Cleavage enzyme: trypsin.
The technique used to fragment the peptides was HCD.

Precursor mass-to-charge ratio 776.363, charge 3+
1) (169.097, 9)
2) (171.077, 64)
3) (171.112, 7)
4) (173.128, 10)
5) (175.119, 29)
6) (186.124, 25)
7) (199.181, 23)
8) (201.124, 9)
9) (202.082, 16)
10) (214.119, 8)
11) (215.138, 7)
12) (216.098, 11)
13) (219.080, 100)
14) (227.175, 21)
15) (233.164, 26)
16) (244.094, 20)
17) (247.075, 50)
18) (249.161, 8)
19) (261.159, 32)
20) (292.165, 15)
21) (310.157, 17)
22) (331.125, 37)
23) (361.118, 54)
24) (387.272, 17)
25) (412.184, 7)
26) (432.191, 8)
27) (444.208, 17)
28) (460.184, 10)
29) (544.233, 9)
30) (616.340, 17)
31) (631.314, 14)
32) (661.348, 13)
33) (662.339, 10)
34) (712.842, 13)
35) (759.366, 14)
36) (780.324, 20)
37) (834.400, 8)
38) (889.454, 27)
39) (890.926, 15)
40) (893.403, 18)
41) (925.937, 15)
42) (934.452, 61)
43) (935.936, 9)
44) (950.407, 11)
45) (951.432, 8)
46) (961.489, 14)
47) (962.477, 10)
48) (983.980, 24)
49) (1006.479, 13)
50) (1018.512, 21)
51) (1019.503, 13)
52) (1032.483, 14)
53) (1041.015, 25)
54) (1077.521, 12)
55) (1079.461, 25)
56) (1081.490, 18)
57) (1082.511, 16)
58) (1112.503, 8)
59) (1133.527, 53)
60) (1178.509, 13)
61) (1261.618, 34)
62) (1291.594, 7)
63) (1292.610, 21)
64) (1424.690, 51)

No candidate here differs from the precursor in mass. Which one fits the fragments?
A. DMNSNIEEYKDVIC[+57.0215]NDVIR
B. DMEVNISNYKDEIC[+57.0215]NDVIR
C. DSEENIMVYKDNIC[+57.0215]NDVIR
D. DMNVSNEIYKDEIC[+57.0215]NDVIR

Choice D, DMNVSNEIYKDEIC[+57.0215]NDVIR.

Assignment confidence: 99%
Assignments: 175.119 -> y1+, 387.272 -> y3+, 616.340 -> y5+, 889.454 -> y7+, 1018.512 -> y8+, 1133.527 -> y9+, 1261.618 -> y10+, 631.314 -> y10++, 1424.690 -> y11+, 712.842 -> y11++, 890.926 -> y14++, 934.452 -> y15++, 983.980 -> y16++, 1041.015 -> y17++, 247.075 -> b2+, 361.118 -> b3+, 460.184 -> b4+, 925.937 -> y15-NH3++, 1032.483 -> y17-NH3++, 219.080 -> a2+, 432.191 -> a4+, 186.124 -> internal NV-CO, 202.082 -> internal SN, 214.119 -> internal NV, 216.098 -> internal NE-CO, 244.094 -> internal NE, 292.165 -> internal YK, 331.125 -> internal SNE, 444.208 -> internal SNEI
Likely interfering peptide: FISQALLSGC[+57.0215]DDVK, charge 2, m/z 776.89; its peaks: 261.159 -> b2+, 780.324 -> y7+, 893.403 -> y8+, 1077.521 -> y10+, 1292.610 -> y12+